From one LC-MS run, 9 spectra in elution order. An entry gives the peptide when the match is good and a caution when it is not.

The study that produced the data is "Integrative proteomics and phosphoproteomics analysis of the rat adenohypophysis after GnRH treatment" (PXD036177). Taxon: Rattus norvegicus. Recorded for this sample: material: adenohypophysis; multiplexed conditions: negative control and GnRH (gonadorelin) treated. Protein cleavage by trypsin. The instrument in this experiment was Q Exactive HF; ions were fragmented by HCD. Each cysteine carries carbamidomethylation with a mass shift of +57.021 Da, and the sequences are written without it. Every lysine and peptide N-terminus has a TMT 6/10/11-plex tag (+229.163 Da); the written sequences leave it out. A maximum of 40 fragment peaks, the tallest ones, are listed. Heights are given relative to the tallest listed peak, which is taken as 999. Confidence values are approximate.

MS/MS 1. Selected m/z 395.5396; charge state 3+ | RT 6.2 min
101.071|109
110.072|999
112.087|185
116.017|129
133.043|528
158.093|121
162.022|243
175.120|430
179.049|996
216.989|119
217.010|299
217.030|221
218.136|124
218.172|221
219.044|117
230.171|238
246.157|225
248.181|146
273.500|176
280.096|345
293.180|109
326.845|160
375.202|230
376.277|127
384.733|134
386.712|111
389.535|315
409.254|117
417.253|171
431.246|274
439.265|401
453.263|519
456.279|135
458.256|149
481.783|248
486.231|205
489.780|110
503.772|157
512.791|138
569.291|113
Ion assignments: 110.072 [Imm-H] | 112.087 [Imm-R-NH3] | 133.043 [Imm-C(cam)] | 179.049 [y1+] | 230.171 [intact tag] | 280.096 [y2+] | 384.733 [b5++] | 389.535 [p-H2O+++] | 453.263 [b6++] | 456.279 [b2-NH3+]
Best hit: SRPPTHTC
Certainty: 30%
Could also be: none

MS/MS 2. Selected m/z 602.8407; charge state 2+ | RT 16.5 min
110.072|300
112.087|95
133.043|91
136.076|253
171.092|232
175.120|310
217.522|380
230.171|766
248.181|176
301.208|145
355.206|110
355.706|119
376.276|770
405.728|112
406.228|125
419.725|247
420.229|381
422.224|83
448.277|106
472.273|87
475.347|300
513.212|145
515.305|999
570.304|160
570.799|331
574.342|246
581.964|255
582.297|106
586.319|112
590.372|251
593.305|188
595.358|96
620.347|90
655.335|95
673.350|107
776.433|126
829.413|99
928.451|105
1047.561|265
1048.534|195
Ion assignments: none made
Best hit: no reliable match

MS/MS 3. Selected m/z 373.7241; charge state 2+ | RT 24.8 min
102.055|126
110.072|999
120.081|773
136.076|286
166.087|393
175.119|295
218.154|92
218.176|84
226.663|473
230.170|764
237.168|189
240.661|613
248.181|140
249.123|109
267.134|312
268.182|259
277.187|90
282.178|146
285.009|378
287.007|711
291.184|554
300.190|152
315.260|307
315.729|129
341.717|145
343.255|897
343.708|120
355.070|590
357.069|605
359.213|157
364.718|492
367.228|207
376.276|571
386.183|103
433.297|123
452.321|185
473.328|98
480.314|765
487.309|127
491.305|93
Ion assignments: none made
Best hit: no reliable match

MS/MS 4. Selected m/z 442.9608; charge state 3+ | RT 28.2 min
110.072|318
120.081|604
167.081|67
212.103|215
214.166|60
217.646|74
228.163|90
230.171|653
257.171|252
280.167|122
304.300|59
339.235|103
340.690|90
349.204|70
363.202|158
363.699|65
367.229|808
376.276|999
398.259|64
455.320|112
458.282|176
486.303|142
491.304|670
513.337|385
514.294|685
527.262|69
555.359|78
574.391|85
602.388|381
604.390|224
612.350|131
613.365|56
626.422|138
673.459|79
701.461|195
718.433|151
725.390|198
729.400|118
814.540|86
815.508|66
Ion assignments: 110.072 [Imm-H] | 230.171 [intact tag] | 257.171 [y2++] | 376.276 [y1+] | 513.337 [y2+] | 626.422 [y3+] | 673.459 [a4+] | 701.461 [b4+] | 814.540 [b5+]
Best hit: TITRLHK
Certainty: 35%
Could also be: none

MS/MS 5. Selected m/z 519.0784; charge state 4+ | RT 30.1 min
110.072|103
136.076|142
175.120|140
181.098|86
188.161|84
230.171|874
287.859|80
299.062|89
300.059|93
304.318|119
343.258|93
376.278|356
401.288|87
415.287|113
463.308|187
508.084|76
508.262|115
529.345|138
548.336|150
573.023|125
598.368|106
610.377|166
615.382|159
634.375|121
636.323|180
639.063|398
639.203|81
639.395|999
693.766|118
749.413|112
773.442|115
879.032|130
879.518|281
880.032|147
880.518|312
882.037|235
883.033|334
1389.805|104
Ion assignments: 136.076 [Imm-Y] | 230.171 [intact tag] | 343.258 [b1+] | 376.278 [y1+] | 415.287 [b3++] | 463.308 [y2+] | 610.377 [y3+] | 773.442 [y4+]
Best hit: LKENKYFSK
Certainty: 95%
Could also be: none
Chemical formula: C86[13C]16H165N17[15N]4O23 | Intensity explained: 28%

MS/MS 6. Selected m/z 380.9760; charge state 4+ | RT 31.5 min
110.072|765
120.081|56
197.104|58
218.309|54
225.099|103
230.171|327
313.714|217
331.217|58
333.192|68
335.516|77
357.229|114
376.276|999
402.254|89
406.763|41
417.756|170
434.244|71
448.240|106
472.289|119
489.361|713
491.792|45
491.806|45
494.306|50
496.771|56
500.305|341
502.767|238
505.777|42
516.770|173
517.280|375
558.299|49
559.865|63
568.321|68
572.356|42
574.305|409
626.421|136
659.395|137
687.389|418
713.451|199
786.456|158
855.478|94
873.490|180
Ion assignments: none made
Best hit: unassigned

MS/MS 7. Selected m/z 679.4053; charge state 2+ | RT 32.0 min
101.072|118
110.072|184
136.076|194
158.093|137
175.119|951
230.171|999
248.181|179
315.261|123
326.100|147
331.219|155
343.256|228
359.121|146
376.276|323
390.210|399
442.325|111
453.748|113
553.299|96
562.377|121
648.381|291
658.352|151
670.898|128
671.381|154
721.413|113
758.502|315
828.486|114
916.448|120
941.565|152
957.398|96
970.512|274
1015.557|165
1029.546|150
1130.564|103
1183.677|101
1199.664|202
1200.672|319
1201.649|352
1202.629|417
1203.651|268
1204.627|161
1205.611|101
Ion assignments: 101.072 [Imm-Q] | 158.093 [y1-NH3+] | 175.119 [y1+] | 230.171 [intact tag] | 315.261 [a1+] | 343.256 [b1+] | 442.325 [b2+] | 670.898 [p-NH3++] | 828.486 [b6+] | 941.565 [b7+] | 1015.557 [y9+]
Best hit: LVQNSGLIER
Certainty: 85%
Could also be: none
Chemical formula: C56[13C]4H105N16[15N]O18 | Intensity explained: 36%

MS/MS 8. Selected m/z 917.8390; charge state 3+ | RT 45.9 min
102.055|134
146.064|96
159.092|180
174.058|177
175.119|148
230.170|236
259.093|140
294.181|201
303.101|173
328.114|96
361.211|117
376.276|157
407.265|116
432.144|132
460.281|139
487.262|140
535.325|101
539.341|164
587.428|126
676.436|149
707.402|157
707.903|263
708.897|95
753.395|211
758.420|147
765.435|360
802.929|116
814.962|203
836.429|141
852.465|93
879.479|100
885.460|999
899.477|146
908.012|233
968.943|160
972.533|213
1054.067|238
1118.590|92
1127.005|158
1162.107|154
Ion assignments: 102.055 [Imm-E] | 175.119 [y1+] | 230.170 [intact tag] | 487.262 [y4+] | 676.436 [b4+] | 753.395 [b13++] | 802.929 [b14++] | 836.429 [y7+] | 852.465 [b15++]
Best hit: VHPIPLESGGSSDVVLVSYVPSQR
Certainty: 90%
Could also be: none
Chemical formula: C120[13C]4H200N31[15N]O38 | Intensity explained: 19%

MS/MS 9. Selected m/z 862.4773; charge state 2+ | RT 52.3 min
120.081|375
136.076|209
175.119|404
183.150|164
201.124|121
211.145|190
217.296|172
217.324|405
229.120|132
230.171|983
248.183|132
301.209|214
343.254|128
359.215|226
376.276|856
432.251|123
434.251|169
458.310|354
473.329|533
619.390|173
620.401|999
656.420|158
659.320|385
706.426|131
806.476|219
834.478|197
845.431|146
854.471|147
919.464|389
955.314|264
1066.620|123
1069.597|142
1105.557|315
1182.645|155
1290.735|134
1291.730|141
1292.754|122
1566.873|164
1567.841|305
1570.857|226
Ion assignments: none made
Best hit: unidentified